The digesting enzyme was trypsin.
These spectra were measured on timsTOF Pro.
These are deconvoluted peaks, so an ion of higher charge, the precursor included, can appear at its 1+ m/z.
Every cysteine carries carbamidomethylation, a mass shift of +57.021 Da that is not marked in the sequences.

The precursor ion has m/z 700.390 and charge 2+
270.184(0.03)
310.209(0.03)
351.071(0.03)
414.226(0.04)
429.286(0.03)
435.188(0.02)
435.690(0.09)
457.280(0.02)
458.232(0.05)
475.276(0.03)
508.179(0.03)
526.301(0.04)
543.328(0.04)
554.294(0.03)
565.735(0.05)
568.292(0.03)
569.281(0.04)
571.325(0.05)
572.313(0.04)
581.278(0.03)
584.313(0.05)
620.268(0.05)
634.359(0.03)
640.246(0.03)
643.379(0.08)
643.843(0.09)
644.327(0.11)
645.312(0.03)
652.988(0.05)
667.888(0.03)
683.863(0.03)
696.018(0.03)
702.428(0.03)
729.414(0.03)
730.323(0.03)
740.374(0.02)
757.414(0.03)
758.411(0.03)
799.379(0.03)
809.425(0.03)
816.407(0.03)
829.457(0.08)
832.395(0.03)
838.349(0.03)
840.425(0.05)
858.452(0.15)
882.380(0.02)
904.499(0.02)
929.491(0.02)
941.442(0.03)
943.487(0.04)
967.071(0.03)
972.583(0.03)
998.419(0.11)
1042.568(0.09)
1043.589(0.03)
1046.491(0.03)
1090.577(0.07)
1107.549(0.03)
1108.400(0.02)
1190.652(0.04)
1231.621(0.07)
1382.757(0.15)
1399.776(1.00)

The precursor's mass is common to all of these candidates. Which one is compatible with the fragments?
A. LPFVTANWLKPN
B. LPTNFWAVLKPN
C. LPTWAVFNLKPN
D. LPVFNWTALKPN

The answer is D, LPVFNWTALKPN. Matched b and y fragment ions: 6 for A, 4 for B, 4 for C and 13 for D.

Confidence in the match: 0.99
Peak annotations:
* 643.379 = y6+
* 829.457 = y7+
* 943.487 = y8+
* 1090.577 = y9+
* 643.843 = y11++
* 310.209 = b3+
* 457.280 = b4+
* 571.325 = b5+
* 757.414 = b6+
* 858.452 = b7+
* 929.491 = b8+
* 1042.568 = b9+
* 634.359 = b11++
* 554.294 = b5-NH3+
* 740.374 = b6-NH3+
* 840.425 = b7-H2O+
* 429.286 = a4+
* 543.328 = a5+
* 729.414 = a6+
* 1399.776 = precursor+